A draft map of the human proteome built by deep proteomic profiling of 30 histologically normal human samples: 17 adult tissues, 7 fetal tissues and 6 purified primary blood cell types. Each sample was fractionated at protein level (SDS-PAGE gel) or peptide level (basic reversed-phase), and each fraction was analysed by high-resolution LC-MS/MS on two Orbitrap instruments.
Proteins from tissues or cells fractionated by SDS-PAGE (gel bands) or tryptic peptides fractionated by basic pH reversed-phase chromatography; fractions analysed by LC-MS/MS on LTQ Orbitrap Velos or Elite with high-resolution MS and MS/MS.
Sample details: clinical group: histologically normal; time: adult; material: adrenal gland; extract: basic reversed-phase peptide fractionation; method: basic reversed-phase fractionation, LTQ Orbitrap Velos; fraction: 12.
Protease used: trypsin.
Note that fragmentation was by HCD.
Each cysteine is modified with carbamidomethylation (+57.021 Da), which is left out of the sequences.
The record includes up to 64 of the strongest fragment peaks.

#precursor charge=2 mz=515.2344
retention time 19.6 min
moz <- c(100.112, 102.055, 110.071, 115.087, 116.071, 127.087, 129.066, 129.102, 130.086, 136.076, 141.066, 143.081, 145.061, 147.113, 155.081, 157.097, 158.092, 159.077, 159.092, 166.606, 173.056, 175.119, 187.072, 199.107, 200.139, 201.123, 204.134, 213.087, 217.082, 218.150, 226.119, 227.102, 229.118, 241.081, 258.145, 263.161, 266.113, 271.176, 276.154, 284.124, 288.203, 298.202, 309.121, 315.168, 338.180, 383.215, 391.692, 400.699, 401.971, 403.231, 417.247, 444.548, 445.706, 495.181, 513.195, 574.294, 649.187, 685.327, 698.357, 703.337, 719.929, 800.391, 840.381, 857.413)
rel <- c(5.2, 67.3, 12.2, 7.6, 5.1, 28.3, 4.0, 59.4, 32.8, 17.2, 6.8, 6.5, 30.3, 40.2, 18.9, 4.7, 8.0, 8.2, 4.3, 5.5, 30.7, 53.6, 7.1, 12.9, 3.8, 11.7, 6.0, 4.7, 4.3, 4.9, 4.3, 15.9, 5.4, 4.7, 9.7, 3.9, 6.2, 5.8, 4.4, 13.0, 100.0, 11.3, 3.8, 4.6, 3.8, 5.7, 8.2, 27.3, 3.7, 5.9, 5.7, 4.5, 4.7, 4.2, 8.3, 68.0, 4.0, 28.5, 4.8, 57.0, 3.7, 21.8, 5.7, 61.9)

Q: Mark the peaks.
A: 175.119 (y1) | 288.203 (y2) | 403.231 (y3) | 574.294 (y5) | 703.337 (y6) | 800.391 (y7) | 400.699 (y7++) | 857.413 (y8) | 173.056 (b1) | 513.195 (b5) | 158.092 (y1-NH3) | 271.176 (y2-NH3) | 685.327 (y6-H2O) | 391.692 (y7-H2O++) | 840.381 (y8-NH3) | 309.121 (b3-H2O) | 495.181 (b5-H2O) | 145.061 (a1) | 127.087 (internal GP-CO) | 155.081 (internal GP) | 159.077 (internal EG-CO) | 187.072 (internal EG) | 199.107 (internal PE-CO) | 201.123 (internal DI-CO) | 227.102 (internal PE) | 229.118 (internal DI) | 266.113 (internal GPE-H2O) | 284.124 (internal GPE) | 102.055 (imm E)

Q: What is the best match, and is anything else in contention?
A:
1. (+43.01)-EGPEGNDIR (99%)

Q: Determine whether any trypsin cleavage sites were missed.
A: None.

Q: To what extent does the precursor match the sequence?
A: The theoretical value, m/z 515.2334, yields a relative error of +1.9 ppm.

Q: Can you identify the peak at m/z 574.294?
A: m/z 574.294 is due to y5, that is, the last 5 residues (GNDIR), charge 1+.

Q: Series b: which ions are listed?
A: b1 and b5.